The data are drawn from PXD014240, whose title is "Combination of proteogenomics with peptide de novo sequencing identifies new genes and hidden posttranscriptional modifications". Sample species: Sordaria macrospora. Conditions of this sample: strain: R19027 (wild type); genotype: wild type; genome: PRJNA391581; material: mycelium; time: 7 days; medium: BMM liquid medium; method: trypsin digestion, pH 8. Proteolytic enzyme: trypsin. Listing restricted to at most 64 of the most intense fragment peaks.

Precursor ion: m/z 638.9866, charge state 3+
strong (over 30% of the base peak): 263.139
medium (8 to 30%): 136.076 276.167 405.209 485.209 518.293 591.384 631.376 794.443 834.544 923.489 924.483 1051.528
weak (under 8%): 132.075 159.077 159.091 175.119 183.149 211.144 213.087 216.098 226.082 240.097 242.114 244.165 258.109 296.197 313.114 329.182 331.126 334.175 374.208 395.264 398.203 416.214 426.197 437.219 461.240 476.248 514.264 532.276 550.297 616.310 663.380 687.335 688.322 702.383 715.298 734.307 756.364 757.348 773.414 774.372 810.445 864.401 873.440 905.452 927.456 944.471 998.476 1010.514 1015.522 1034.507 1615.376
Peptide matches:
  ASTEFTNLQEYLIETR (99%)
Calculated monoisotopic mass: 1913.9371 Da
Share of listed intensity explained: 38%
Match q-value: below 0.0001
Protein: Poly [ADP-ribose] polymerase (SMACR_07943, A0A8S8ZSQ9)
Neutral mass: 1913.938 Da
Order taken from the database: A1-S2, T3-L8
What each peak is: imm(Y) 136.076, b2 159.077, y1 175.119, b3-18 242.114, y2 276.167, int. TNL 329.182, y3 405.209, int. FTNL 476.248, y4 518.293, y5 631.376, b7-17 734.307, y6 794.443, b8 864.401, y7 923.489, y8-17 1034.507, y8 1051.528